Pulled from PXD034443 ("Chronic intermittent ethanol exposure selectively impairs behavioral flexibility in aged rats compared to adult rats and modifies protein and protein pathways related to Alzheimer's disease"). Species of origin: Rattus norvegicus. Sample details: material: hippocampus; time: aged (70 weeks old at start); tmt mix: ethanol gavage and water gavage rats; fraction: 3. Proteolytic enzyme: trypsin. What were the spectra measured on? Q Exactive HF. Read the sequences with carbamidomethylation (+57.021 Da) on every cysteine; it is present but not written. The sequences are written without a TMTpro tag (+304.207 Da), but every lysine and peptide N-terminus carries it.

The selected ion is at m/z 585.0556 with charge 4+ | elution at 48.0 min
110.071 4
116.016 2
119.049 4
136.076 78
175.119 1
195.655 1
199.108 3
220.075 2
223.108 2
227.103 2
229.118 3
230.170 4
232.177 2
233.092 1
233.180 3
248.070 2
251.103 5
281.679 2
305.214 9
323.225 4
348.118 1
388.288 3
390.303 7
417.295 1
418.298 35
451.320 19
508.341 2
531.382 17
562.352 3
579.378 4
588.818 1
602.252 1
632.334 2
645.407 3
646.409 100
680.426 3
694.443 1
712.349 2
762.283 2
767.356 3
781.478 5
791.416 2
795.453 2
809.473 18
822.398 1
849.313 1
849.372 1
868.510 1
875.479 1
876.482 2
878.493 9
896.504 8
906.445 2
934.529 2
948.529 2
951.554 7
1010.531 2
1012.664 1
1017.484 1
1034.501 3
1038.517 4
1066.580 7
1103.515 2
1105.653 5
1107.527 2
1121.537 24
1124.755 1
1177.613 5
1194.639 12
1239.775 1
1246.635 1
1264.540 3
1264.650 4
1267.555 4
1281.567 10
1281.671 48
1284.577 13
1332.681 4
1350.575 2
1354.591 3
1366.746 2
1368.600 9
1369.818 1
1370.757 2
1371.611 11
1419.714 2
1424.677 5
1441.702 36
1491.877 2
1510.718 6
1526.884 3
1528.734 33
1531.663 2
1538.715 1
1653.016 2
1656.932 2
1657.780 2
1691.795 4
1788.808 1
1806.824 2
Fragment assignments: [(451.320, "y1 +K"), (579.378, "y2 +Q"), (680.426, "y3 +T"), (795.453, "y4 +D"), (951.554, "y5 +R"), (1066.580, "y6 +D"), (1194.639, "y7 +Q"), (1281.671, "y8 +S"), (1441.702, "y9 +C"), (1528.734, "y10 +S"), (1691.795, "y11 +Y"), (1806.824, "y12 +D"), (418.298, "b1 +I"), (531.382, "b2 +L"), (646.409, "b3 +D"), (809.473, "b4 +Y"), (896.504, "b5 +S"), (1657.780, "b11"), (562.352, "y2-NH3"), (281.679, "y2-NH3²⁺"), (934.529, "y5-NH3"), (1177.613, "y7-NH3"), (588.818, "y7-H2O²⁺"), (1264.650, "y8-NH3"), (632.334, "y8-H2O²⁺"), (1424.677, "y9-NH3"), (712.349, "y9-H2O²⁺"), (1510.718, "y10-H2O"), (1788.808, "y12-H2O"), (878.493, "b5-H2O"), (1038.517, "b6-H2O"), (390.303, "a1"), (781.478, "a4"), (868.510, "a5"), (220.075, "int(SC-CO)"), (223.108, "int(YS-CO)"), (229.118, "int(LD)"), (233.092, "int(YS-H2O)"), (248.070, "int(SC)"), (251.103, "int(YS)"), (136.076, "Imm-Y"), (305.214, "whole tag")]
Assignment: ILDYSCSQDRDTQK (high)
Mods: only the fixed ones; Chemical formula: C86[13C]14H163N23[15N]4O34S; Precursor error: +0.2 ppm; Intensity explained: 74%; Backbone bonds with an ion: 13 of 13; Measured neutral mass: 2336.193 Da; Order not shown by the fragments: none